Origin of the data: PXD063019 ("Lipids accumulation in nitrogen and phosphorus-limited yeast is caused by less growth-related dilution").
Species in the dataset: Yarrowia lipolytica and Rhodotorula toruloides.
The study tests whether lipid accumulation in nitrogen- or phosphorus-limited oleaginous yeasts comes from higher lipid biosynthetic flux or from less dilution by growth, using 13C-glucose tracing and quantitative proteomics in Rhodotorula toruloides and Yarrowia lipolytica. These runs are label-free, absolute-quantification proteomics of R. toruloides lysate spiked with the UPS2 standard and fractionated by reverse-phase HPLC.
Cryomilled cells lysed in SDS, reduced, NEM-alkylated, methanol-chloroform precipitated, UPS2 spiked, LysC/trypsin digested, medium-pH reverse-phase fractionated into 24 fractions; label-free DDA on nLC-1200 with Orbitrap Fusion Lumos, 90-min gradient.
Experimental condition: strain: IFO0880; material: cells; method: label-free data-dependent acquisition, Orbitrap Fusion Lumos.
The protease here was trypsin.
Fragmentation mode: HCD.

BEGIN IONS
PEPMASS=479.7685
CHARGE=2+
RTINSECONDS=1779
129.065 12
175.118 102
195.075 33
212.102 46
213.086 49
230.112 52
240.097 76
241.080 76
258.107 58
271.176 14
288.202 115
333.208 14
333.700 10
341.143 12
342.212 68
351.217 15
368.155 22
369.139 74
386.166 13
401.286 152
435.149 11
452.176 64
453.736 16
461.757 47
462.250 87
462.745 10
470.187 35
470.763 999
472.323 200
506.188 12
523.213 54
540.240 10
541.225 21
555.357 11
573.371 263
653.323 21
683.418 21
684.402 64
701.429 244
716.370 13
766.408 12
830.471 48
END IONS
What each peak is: 175.118 = y(1) | 288.202 = y(2) | 401.286 = y(3) | 472.323 = y(4) | 573.371 = y(5) | 701.429 = y(6) | 351.217 = y(6)(2+) | 830.471 = y(7) | 258.107 = b(2) | 386.166 = b(3) | 271.176 = y(2)-17 | 555.357 = y(5)-18 | 683.418 = y(6)-18 | 684.402 = y(6)-17 | 342.212 = y(6)-18(2+) | 240.097 = b(2)-18 | 241.080 = b(2)-17 | 368.155 = b(3)-18 | 369.139 = b(3)-17 | 470.187 = b(4)-17 | 540.240 = b(5)-18 | 541.225 = b(5)-17 | 653.323 = b(6)-18 | 766.408 = b(7)-18 | 230.112 = a(2) | 470.763 = parent-18(2+)
First choice: QEQTALIR (almost certain, 99%)
Formula: C40H71N13O14 | Explained intensity: 85% | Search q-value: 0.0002 | Neutral mass: 957.522 Da